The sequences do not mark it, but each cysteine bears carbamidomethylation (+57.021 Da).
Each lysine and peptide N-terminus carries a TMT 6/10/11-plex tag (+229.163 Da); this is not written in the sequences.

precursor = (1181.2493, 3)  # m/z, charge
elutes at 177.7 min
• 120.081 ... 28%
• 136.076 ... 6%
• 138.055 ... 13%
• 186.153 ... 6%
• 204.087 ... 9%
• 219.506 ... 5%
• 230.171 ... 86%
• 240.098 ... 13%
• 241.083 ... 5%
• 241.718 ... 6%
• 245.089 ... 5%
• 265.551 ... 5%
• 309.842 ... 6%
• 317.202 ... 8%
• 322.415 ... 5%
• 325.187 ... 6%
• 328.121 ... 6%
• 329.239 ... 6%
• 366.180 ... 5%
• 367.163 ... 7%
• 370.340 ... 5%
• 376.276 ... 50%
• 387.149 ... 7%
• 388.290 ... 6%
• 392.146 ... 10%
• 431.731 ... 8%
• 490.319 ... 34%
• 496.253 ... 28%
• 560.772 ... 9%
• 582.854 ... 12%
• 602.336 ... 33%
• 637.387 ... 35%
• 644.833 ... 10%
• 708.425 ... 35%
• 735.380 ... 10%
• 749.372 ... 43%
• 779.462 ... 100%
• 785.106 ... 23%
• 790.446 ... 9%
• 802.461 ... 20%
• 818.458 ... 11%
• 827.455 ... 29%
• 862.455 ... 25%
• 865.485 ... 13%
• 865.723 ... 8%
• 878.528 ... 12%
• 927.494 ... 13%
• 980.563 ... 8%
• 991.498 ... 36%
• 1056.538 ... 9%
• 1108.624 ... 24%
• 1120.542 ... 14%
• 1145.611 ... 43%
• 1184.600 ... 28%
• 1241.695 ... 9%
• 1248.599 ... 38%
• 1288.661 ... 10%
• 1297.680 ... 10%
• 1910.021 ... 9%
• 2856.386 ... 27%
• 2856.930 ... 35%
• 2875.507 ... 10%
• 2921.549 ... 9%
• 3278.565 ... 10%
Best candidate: VGTDM[Oxidation]LEEQITAFEDYVQSM[Oxidation]DVAAFNK
Certainty: strong
Mods: oxidation on M5 and oxidation on M20
Elemental formula: C149[13C]8H243N33[15N]2O53S2
Calculated monoisotopic mass: 3540.7046 Da
Error: +6.1 ppm
Intensity explained: 56%
Backbone bonds with an ion: 13 of 26
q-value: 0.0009
Source protein: Elongation factor 1-beta (EEF1B2, P24534)
Neutral mass: 3540.726 Da
Peaks accounted for: {"y1": 376.276, "y2": 490.319, "y3": 637.387, "y4": 708.425, "y5": 779.462, "y6": 878.528, "b1": 329.239, "b4": 602.336, "b5": 749.372, "b6": 862.455, "b7": 991.498, "b8": 1120.542, "b9": 1248.599, "b7-CH4SO": 927.494, "b8-CH4SO": 1056.538, "b9-CH4SO": 1184.600, "b10-CH4SO": 1297.680, "internal EEQ": 387.149, "internal FED": 392.146, "immonium F": 120.081, "immonium Y": 136.076, "cleaved tag": 230.171}

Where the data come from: The sample analysed here came from Homo sapiens. Recorded for this sample: material: lung tissue; clinical group: never-smoker lung adenocarcinoma without EGFR or ALK alteration; extract: tryptic peptides, high-pH reversed-phase fraction, global proteome; fraction: 10. The peptides come from proteins digested with trypsin. The measurements used Q Exactive as the mass spectrometer and HCD for fragmentation.